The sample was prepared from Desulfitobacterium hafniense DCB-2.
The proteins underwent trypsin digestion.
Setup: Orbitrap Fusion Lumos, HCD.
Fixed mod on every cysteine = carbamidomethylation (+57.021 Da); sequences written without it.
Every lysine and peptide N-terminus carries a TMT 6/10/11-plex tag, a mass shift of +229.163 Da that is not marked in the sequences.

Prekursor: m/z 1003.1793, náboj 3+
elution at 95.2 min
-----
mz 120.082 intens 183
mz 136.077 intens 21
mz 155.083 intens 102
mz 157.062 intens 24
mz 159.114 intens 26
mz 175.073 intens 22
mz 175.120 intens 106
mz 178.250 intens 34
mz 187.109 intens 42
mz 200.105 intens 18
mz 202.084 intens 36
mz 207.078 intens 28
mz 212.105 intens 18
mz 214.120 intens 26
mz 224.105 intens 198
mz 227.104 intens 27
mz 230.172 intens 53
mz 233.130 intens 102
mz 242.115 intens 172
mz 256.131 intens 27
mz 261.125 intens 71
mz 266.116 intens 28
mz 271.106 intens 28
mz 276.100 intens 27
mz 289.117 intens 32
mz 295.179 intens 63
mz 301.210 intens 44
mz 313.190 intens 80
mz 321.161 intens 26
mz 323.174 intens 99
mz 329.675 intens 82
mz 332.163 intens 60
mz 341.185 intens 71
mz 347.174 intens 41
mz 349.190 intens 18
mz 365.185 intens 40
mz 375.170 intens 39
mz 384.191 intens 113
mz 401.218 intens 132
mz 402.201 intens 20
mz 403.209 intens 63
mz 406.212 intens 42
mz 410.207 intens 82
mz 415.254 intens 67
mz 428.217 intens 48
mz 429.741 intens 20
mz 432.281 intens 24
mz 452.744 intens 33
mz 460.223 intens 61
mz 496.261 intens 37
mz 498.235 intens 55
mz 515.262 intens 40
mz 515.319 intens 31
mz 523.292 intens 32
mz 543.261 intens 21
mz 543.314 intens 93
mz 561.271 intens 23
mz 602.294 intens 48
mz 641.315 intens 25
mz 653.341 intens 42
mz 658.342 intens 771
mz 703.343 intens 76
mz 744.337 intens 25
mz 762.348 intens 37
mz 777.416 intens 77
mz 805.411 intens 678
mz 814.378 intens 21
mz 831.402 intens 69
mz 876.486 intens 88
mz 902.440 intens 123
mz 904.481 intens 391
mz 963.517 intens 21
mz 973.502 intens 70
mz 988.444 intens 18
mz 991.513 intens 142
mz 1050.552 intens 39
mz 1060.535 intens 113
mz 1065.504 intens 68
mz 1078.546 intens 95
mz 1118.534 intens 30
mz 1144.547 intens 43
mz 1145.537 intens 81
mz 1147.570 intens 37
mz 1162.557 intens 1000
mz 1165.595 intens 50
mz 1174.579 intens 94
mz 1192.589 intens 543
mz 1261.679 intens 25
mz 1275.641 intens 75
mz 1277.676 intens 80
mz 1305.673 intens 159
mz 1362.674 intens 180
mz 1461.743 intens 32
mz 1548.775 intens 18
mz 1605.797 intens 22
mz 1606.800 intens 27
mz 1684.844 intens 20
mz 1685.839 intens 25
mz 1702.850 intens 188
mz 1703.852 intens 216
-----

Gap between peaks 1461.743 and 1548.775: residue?
Observed difference: 87.032. Matching residue: serine (S). Residue mass: 87.032.

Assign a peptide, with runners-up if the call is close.
- ANQDFVSSNIPGSVSIPYAQTSNPER (secure, 99%)

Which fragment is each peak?
1162.557 (y10), 658.342 (b4), 805.411 (b5), 1192.589 (b9), 904.481 (b6), 1703.852 (y16 iso1), 224.105 (PGS-18 internal), 1702.850 (y16), 120.082 (immonium F), 1362.674 (y12), 242.115 (PGS internal), 1305.673 (b10), 991.513 (b7), 401.218 (y3), 902.440 (y8), 1060.535 (b8-18), 384.191 (y3-17), 175.120 (y1), 233.130 (PY-28 internal), 155.083 (PG internal), 1078.546 (b8), 1174.579 (b9-18), 543.314 (b3), 876.486 (a6), 1145.537 (y10-17), 1277.676 (a10), 777.416 (a5), 703.343 (y6), 1275.641 (y11), 261.125 (PY internal), 341.185 (PGSV internal), 973.502 (b7-18), 831.402 (y7), 1065.504 (y9), 415.254 (b2), 460.223 (PYAQ internal), 332.163 (PYA internal), 498.235 (y4-17), 230.172 (intact tag), 428.217 (PGSVS internal), 602.294 (y5), 301.210 (b1), 1144.547 (y10-18), 187.109 (VS internal), 515.262 (y4), 1050.552 (a8), 202.084 (SN internal), 289.117 (SSN internal), 1461.743 (y13), 515.319 (a3), 271.106 (SSN-18 internal), 227.104 (PE internal), 1606.800 (y15 iso1), 159.114 (VS-28 internal), 641.315 (b4-17), 1685.839 (y16-17), 157.062 (SS-18 internal), 561.271 (PYAQT internal), 175.073 (SS internal), 1605.797 (y15), 963.517 (a7), 136.077 (immonium Y), 814.378 (y7-17), 1684.844 (y16-18), 402.201 (SSNI internal), 200.105 (AQ internal), 1548.775 (y14), 212.105 (NP internal)